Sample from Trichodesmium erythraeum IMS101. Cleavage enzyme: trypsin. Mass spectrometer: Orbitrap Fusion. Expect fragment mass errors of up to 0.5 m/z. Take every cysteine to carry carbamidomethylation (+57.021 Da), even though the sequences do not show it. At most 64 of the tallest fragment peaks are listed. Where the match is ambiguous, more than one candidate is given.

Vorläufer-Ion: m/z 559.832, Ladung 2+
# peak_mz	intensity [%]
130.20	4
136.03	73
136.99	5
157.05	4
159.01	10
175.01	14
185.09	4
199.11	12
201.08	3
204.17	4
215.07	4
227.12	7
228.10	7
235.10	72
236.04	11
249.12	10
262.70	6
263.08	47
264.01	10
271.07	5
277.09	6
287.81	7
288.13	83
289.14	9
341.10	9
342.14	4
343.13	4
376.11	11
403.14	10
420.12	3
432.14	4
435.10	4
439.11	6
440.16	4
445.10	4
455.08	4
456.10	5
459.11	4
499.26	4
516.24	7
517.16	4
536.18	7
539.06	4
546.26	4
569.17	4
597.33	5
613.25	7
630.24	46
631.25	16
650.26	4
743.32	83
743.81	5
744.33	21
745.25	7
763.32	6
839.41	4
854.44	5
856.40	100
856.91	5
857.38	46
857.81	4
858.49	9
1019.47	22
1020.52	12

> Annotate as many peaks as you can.
175.01 → y1+
288.13 → y2+
403.14 → y3+
516.24 → y4+
630.24 → y5+
743.32 → y6+
856.40 → y7+
1019.47 → y8+
263.08 → b2+
376.11 → b3+
157.05 → y1-H2O+
271.07 → y2-NH3+
499.26 → y4-NH3+
613.25 → y5-NH3+
839.41 → y7-NH3+
235.10 → a2+
136.03 → immonium Y
631.25 → y5+ isotope
1020.52 → y8+ isotope

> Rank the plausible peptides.
VYLLNLDIR
Certainty: 99%

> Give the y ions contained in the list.
y1, y2, y3, y4, y5, y6, y7 and y8.

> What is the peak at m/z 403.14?
Ion y3+ is the peak at m/z 403.14: the last 3 residues (DIR), charge 1+.

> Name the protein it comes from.
Short-chain dehydrogenase/reductase SDR (Tery_0205, Q119Y0), residues 58 to 66.

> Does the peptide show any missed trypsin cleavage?
It has none.